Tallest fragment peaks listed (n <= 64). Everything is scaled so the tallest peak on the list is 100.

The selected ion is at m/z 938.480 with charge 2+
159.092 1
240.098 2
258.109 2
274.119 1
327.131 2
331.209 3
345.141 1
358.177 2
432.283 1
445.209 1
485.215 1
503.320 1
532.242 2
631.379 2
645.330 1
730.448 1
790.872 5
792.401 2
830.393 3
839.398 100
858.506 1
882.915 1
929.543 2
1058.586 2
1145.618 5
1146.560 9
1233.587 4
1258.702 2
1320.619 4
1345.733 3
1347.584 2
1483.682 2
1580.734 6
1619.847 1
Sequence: EQSWSLSEAQVQASVVK
Estimated probability: 0.99
Mods: none; Formula: C81H130N22O29; Theoretical neutral mass: 1874.9374 Da; Bond coverage: 12 of 16; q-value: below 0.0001; Neutral mass: 1874.945 Da; Order not shown by the fragments: E1-Q2, S14-K17
Identified fragments: 159.092 immonium W | 240.098 b2-H2O | 258.109 b2 | 327.131 b3-H2O | 345.141 b3 | 432.283 y4 | 503.320 y5 | 631.379 y6 | 730.448 y7 | 858.506 y8 | 929.543 y9 | 1058.586 y10 | 1145.618 y11 | 1258.702 y12 | 1345.733 y13
Probable second peptide in the scan: LSPPYSSPQEFAQDVGR/2 at m/z 939.46, with 331.209 y3 | 645.330 b6 | 792.401 y7 | 1146.560 y10 | 1233.587 b11 | 1320.619 y12 | 1483.682 y13 | 1580.734 y14

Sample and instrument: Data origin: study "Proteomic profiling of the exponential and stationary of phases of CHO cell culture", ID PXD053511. Sample from Cricetulus griseus. The sample: strain: CHO-K1GS (non-antibody producing); material: cell pellet; medium: CD FortiCHO with 4 mM L-glutamine; treatment: cycloheximide before harvest; dose: 100 µg/ml for 5 min; time: 96 h (exponential phase). Proteins were subjected to digestion with trypsin. MS/MS on Orbitrap Eclipse, fragmentation by HCD.